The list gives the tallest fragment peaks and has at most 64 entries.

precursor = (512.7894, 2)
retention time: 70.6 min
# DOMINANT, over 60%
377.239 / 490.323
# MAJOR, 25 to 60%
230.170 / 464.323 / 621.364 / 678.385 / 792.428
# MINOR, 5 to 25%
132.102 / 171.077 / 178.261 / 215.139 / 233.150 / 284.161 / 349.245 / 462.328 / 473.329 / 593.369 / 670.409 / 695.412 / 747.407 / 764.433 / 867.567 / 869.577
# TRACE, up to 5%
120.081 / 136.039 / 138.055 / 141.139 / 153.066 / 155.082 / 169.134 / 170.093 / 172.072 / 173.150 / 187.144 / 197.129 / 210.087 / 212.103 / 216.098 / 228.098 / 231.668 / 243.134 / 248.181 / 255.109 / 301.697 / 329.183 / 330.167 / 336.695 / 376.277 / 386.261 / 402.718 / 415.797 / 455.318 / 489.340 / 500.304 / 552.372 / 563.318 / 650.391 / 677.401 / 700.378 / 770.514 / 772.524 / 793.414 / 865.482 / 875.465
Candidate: [TMT6plex]-FIMGNTL
Estimated probability: 99%
PTMs: a TMT 6/10/11-plex tag on the N-terminus; Monoisotopic mass: 1023.5626 Da; Precursor mass error: +1.6 ppm; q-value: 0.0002
Explained peaks:
  120.081 imm(F)
  132.102 y1
  172.072 internal GN
  215.139 y2-H2O
  216.098 internal NT
  230.170 whole tag
  233.150 y2
  329.183 y3-H2O
  330.167 y3-NH3
  349.245 a1
  377.239 b1
  462.328 a2
  490.323 b2
  593.369 a3
  621.364 b3
  650.391 a4
  678.385 b4
  764.433 a5
  792.428 b5
  875.465 b6-H2O

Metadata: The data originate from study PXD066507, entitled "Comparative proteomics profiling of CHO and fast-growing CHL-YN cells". Sample origin: Cricetulus griseus. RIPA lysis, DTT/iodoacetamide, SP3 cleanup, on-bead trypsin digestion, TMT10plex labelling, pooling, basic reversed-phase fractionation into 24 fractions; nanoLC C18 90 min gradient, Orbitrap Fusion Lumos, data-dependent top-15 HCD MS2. Conditions of this sample: tmt channels: CHO-K1-IgG cells, CHL-YN-IgG cells, lung tissue (triplicates); fraction: 24. Digestion of the proteins employed trypsin. Acquired on Orbitrap Fusion Lumos with HCD.